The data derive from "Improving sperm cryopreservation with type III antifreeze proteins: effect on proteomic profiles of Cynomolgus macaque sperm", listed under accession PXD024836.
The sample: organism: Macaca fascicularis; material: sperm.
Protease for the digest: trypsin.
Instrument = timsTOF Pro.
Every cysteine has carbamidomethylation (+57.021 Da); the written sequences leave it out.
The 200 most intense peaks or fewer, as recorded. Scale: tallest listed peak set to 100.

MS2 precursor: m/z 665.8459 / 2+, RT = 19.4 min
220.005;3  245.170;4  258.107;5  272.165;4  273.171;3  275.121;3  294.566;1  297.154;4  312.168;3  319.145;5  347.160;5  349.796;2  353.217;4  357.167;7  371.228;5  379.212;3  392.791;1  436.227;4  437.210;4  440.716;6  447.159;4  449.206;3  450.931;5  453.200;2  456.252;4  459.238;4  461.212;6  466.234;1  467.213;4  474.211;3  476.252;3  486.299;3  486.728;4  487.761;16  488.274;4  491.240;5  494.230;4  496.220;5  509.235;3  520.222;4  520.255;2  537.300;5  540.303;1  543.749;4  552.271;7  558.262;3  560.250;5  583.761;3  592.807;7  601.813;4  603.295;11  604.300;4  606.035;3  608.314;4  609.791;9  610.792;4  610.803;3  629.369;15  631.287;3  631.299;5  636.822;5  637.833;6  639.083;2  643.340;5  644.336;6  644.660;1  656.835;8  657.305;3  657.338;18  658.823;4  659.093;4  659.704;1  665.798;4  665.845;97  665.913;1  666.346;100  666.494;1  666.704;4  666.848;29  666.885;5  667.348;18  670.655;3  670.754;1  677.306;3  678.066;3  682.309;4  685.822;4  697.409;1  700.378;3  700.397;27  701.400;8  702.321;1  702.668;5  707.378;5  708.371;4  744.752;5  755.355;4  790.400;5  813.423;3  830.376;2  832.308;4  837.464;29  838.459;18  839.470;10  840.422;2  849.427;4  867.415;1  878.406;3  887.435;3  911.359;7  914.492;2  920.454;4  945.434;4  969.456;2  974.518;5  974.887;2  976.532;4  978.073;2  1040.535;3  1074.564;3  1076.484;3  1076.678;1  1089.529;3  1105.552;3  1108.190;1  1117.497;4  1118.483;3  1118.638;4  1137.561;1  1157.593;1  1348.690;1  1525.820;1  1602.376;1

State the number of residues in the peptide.
Number of residues: 12.

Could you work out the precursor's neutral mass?
Neutral mass = 2 × (m/z − 1.00728) = 1329.677 Da.

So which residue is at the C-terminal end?
Arginine, R.

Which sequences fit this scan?
GAEVHHAQTKPR
Certainty: very high
Competing matches: none

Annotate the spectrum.
666.346 [prec^2+ 13C]; 665.845 [prec^2+]; 837.464 [y_7]; 666.848 [prec^2+ 13C2]; 700.397 [y_6]; 657.338 [prec-17^2+]; 667.348 [prec^2+ 13C3]; 487.761 [y_8^2+]; 629.369 [y_5]; 603.295 [a_6]; 656.835 [prec-18^2+]; 701.400 [y_6 13C]; 357.167 [b_4]; 592.807 [y_10-18^2+]; 537.300 [y_9^2+]; 631.299 [b_6]; 258.107 [b_3]; 974.518 [y_8]; 272.165 [y_2]; 601.813 [y_10^2+]; 437.210 [AEVH internal]; 494.230 [b_5]; 604.300 [a_6 13C]; 830.376 [b_8]; 466.234 [a_5]; 702.321 [b_7]